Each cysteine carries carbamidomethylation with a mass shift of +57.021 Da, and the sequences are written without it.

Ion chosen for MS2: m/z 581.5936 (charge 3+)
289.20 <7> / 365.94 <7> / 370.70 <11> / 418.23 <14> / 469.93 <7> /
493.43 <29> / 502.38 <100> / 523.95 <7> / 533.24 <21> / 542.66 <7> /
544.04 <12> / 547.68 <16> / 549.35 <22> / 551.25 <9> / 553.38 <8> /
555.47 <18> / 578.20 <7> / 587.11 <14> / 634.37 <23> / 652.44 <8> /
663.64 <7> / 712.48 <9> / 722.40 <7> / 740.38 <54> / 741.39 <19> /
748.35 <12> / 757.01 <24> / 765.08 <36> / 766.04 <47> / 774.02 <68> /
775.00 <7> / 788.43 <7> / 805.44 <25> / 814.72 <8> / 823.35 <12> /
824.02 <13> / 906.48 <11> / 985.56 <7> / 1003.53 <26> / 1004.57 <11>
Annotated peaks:
- y3 +NER, 418.23
- y4 +D, 533.24
- y5 +T, 634.37
- y6 +N, 748.35
- y7 +G, 805.44
- y8 +T, 906.48
- y9 +P, 1003.53
- y9++, 502.38
- y11++ +HY, 652.44
- y13++ +NE, 774.02
- y14++ +V, 823.35
- b5++, 289.20
- b6 +Y, 740.38
- b6++, 370.70
- b8++ +PT, 469.93
- b10++ +GN, 555.47
- b12++ +TD, 663.64
- y7-NH3, 788.43
- y9-H2O, 985.56
- y9-H2O++, 493.43
- y13-H2O++, 765.08
- b6-H2O, 722.40
- a5 or y14+++, 549.35
- b6 isotope, 741.39
- y9 isotope, 1004.57
Putative peptide: PVNEHYPTGNTDNER (prob. 99%)
Modified residues: none; Elemental formula: C72H107N23O28; Monoisotopic mass: 1741.7656 Da; Error: -3.8 ppm; Share of listed intensity explained: 74%; Backbone bonds with an ion: 11 of 14; Peptide ends: one end was not made by the enzyme; Stretches of unproven order: N3-E4, N13-R15

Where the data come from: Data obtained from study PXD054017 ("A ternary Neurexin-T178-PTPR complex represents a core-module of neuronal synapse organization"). Species in the dataset: Mus musculus and Rattus norvegicus. Sample details: material: brain membrane fraction; treatment: affinity purification with anti-NRX1-3; method: Orbitrap Elite, CID top10. enzyme=trypsin. Fragmented by CID. Low-resolution MS/MS; allow 0.5 m/z on fragment masses.